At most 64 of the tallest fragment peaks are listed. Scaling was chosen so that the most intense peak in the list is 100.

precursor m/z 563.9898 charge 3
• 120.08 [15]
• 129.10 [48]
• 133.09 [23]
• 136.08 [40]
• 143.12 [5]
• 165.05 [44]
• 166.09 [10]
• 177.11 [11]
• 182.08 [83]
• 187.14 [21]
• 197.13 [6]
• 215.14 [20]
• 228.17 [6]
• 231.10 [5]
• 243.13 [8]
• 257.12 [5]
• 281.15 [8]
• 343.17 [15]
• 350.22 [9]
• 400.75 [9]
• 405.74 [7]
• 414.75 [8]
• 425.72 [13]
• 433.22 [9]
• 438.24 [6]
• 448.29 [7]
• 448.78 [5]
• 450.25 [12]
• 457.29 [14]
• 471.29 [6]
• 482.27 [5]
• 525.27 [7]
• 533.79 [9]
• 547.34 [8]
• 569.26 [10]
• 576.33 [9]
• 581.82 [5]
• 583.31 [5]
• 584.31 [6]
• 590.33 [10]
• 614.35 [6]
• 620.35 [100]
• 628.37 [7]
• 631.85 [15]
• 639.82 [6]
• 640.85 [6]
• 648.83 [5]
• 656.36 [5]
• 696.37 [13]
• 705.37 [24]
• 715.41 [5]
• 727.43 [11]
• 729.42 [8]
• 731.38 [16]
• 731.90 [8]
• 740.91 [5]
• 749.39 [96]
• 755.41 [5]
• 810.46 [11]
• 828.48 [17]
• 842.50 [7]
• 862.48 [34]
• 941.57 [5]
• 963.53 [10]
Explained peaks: 120.08 = imm(F); 166.09 = y1; 187.14 = internal LT-CO; 197.13 = internal LT-H2O; 215.14 = internal LT; 228.17 = b2; 243.13 = internal EL; 405.74 = b7-H2O++; 414.75 = b7++; 433.22 = y3-NH3; 450.25 = y3; 471.29 = b8++; 482.27 = y8++; 614.35 = b5; 620.35 = y5; 727.43 = b6; 731.38 = y6-H2O; 731.90 = y12++; 749.39 = y6; 828.48 = b7; 862.48 = y7; 941.57 = b8; 963.53 = y8
Sequences that fit:
#1 VKKEELTLEGIRQF: 0.99
Modifications: none; Theoretical neutral mass: 1688.9461 Da; From protein: Eukaryotic initiation factor 4A-I (EIF4A1, P60842); Position in protein: 236-249; Taxon: Homo sapiens; Measured neutral mass: 1688.948 Da

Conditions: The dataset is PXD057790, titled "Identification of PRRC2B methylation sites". Derived from Homo sapiens. Conditions of this sample: strain: HEK 293T; extract: chymotrypsin digest. Enzymatic digestion was performed using chymotrypsin. MS instrument: Q Exactive | fragmentation: HCD.